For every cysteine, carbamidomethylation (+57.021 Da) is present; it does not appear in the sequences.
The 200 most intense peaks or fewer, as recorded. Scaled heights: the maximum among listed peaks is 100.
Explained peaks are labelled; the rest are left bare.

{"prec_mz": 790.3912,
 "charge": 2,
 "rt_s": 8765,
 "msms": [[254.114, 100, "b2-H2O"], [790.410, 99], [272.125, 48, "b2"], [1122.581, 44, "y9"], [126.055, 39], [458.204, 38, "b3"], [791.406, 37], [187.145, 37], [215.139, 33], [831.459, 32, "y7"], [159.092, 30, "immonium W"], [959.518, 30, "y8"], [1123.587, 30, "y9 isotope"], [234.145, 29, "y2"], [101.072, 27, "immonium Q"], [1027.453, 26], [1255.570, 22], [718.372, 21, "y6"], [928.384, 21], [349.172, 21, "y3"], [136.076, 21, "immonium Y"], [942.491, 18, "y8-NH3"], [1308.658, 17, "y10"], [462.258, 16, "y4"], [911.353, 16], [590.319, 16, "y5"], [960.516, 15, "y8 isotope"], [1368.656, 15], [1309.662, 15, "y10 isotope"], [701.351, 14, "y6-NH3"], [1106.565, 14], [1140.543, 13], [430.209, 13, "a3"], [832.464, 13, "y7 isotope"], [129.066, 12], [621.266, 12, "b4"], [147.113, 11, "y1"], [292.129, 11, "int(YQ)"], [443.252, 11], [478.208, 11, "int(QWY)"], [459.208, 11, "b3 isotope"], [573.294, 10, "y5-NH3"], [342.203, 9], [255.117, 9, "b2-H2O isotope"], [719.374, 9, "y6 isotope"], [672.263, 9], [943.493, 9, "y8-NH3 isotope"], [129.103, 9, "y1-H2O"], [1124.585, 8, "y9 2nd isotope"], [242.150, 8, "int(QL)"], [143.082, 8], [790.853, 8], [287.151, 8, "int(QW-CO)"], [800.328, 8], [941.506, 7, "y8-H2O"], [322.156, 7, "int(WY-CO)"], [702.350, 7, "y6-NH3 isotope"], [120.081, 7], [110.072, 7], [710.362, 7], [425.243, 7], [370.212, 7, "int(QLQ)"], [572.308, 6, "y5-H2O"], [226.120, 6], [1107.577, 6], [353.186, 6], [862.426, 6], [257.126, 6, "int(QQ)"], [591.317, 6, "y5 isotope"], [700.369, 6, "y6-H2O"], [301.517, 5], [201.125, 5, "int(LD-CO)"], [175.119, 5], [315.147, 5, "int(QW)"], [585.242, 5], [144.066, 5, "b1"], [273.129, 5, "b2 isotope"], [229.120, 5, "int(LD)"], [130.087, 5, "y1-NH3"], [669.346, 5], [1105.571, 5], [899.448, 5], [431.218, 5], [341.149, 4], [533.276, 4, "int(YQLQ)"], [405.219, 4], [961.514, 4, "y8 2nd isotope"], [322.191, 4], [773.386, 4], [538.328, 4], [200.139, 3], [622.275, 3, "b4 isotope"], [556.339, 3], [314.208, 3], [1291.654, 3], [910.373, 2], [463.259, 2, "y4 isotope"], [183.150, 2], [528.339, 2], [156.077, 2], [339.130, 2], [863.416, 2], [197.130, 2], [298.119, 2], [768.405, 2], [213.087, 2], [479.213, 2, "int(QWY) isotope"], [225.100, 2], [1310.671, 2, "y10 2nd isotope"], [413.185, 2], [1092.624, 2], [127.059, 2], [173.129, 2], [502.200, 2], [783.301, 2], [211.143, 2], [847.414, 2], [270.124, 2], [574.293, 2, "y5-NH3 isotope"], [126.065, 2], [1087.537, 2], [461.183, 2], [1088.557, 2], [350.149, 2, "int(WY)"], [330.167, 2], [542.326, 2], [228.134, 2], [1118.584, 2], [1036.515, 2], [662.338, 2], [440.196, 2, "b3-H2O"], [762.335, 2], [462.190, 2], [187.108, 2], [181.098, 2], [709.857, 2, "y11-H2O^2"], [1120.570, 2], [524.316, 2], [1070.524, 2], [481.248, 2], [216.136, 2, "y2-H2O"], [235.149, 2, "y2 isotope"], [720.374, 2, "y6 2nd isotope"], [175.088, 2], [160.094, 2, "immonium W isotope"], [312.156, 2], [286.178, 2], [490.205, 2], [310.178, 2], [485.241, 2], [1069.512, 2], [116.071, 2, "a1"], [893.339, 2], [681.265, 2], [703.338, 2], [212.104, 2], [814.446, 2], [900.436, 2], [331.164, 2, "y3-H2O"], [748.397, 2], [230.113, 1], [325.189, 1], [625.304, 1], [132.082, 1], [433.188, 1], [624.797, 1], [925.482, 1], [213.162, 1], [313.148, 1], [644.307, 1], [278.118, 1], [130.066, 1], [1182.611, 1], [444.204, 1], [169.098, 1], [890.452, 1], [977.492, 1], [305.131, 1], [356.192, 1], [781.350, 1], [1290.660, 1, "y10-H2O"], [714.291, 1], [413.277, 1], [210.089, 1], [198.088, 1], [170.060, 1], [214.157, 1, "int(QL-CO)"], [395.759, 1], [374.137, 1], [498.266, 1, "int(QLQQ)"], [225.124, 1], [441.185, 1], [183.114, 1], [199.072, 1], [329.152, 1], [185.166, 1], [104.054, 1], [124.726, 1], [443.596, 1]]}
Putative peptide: (+42.01)-TQWYQLQQLDSK (0.99)
Modified residues: acetylation on the N-terminus
Calculated mass: 1578.7678 Da
Error: +0.0 ppm
Cleavages seen: 11 of 11
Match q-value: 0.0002
Observed mass: 1578.768 Da

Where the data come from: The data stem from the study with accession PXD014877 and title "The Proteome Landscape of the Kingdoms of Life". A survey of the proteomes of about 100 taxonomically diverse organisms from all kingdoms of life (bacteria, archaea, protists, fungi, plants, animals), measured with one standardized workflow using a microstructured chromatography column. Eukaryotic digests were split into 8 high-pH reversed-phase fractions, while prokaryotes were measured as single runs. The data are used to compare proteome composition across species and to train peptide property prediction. The sample: organism: Gallus gallus; fraction: high-pH fraction 7. Enzymatic digestion was performed using trypsin. Run on Q Exactive, fragmented with HCD.